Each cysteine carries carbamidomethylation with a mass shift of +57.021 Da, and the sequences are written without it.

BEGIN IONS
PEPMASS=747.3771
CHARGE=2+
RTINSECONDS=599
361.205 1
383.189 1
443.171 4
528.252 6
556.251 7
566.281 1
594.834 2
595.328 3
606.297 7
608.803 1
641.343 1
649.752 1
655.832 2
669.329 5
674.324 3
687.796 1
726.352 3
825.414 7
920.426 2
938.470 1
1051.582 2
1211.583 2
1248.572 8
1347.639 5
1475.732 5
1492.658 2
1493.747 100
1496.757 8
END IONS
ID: MSSHLIGGHVNDVK
Match confidence: 99%
Modifications: none
Chemical formula: C63H104N20O20S
Precursor error: -4.0 ppm
Explained intensity: 81%
Source protein: Xylose isomerase domain protein TIM barrel (Amuc_0254, B2UME8)
Position in protein: 239-252
Precursor neutral mass: 1492.740 Da
Annotated peaks: 1493.747 (p), 1248.572 (b12), 825.414 (y8), 556.251 (b5), 528.252 (a5), 669.329 (b6), 1347.639 (b13), 443.171 (b4), 726.352 (b7), 674.324 (b13++), 1051.582 (y10), 920.426 (b9), 641.343 (a6), 361.205 (y3), 383.189 (b8-H2O++)

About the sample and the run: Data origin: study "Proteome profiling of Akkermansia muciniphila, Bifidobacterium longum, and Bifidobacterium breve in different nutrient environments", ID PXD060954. Sample: Akkermansia muciniphila ATCC BAA-835. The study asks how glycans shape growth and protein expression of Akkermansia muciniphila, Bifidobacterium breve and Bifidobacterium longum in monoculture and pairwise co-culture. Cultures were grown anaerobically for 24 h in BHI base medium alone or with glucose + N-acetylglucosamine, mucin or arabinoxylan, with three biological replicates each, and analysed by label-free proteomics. Digestion: trypsin. What were the spectra measured on? timsTOF Pro.